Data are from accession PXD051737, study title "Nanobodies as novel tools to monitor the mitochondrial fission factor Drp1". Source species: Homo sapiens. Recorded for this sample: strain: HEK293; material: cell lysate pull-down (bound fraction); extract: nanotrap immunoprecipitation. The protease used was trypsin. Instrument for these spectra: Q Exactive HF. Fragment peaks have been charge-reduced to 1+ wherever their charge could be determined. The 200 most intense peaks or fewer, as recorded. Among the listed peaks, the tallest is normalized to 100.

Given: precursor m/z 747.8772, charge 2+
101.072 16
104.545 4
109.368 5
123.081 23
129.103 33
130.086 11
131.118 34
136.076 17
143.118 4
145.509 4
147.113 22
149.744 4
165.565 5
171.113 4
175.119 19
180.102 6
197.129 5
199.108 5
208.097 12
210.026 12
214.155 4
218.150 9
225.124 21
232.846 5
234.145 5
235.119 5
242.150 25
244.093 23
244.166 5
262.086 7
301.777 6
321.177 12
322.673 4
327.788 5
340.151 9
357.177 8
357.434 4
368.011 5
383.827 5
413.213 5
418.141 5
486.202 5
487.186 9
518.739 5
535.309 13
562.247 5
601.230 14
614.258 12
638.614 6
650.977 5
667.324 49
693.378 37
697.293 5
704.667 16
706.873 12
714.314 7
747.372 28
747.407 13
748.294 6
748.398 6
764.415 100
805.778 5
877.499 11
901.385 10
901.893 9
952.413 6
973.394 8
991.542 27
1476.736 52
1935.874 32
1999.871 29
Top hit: QDLM[Oxidation]NIAGTTLSSK (confidence 99%)
Mass error: +0.2 ppm | Intensity explained: 40% | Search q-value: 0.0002 | Measured neutral mass: 1493.740 Da | Order taken from the database: Q1-D2, G8-T9, T10-L11
Peak identities: y1 (147.113), y2 (234.145), y3 (321.177), y5 (535.309), y7 (693.378), y8 (764.415), y9 (877.499), y10 (991.542), b2 (244.093), b3 (357.177), y1-18 (129.103), y1-17 (130.086), b3-17 (340.151), b4-18 (486.202), b4-17 (487.186), b5-17 (601.230), b6-17 (714.314), a1 (101.072), internal IAG (242.150)